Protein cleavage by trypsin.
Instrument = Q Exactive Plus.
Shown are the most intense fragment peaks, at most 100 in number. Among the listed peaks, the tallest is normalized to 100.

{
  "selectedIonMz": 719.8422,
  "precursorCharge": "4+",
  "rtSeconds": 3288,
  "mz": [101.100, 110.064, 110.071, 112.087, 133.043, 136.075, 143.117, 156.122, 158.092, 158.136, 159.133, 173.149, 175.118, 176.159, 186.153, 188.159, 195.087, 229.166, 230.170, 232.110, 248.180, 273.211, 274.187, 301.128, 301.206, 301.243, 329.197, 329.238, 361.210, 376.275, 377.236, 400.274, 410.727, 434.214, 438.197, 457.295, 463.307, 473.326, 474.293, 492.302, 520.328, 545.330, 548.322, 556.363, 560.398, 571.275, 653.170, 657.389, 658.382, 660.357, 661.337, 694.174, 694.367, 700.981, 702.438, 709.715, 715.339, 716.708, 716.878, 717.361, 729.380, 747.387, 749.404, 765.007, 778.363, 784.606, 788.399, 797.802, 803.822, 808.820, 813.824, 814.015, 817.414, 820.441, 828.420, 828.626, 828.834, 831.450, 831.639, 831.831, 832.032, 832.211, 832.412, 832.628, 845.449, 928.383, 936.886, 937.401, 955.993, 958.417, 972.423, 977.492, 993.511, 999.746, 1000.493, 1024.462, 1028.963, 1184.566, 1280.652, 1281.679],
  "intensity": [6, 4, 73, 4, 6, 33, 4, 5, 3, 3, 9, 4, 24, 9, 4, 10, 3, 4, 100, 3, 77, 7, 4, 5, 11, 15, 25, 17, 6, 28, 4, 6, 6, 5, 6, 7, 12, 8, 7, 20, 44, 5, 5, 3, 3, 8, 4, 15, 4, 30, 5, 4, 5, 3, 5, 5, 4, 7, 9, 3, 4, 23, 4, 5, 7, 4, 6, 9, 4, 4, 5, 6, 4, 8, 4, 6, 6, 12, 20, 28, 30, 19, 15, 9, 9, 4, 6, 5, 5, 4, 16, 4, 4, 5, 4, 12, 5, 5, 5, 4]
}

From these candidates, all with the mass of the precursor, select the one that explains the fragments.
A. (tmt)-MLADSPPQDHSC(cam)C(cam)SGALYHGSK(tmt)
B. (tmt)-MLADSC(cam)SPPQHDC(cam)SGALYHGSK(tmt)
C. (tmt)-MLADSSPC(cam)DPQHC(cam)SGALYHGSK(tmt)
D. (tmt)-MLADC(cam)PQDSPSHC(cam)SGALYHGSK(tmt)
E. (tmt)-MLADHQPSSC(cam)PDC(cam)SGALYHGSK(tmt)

A
A count of matched b and y ions gives 17 for A, 15 for B, 15 for C, 14 for D and 14 for E.

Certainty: almost certain, 99%
Peak annotations: cleaved tag (230.170); immonium H (110.071); y3 (520.328); immonium Y (136.075); b4 (660.357); y1 (376.275); y4^2+ (329.197); b5 (747.387); b16^2+ (972.423); y4 (657.389); y2 (463.307); y5 (820.441); b2 (474.293); y12^2+ (778.363); b15^2+ (936.886); immonium C(cam) (133.043); internal-PPQD (438.197); y5^2+ (410.727); b1 (361.210); b3 (545.330); b9 (1184.566); b17^2+ (1028.963); b5-H2O (729.380); b15-NH3^2+ (928.383); precursor-H2O^4+ (715.339)